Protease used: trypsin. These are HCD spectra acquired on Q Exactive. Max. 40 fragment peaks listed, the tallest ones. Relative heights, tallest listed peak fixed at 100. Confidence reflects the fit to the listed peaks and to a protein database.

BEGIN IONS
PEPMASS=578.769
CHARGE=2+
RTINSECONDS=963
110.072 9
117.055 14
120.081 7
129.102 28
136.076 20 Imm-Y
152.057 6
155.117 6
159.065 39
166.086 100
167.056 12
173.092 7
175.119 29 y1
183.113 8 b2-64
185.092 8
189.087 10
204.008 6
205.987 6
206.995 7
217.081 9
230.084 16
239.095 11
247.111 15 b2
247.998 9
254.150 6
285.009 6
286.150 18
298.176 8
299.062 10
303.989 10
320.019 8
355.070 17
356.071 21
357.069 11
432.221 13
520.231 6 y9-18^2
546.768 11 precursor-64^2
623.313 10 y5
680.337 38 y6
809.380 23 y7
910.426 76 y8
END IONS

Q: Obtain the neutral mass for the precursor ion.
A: It is 1155.523 Da, since (m/z − 1.00728) × 2 gives that value.

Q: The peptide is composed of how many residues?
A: Number of residues: 10.

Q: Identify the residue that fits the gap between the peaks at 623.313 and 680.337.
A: Difference 57.024, in line with glycine (G) (residue mass 57.021).

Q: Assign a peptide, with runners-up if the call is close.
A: VM(+15.99)TEGGIYDR
Confidence in the match: 99%

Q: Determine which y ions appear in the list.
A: y1, y5, y6, y7 and y8.

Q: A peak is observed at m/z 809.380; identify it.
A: The annotation at m/z 809.380 is y7, which stands for the last 7 residues (EGGIYDR), charge 1+.

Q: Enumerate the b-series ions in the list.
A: b2.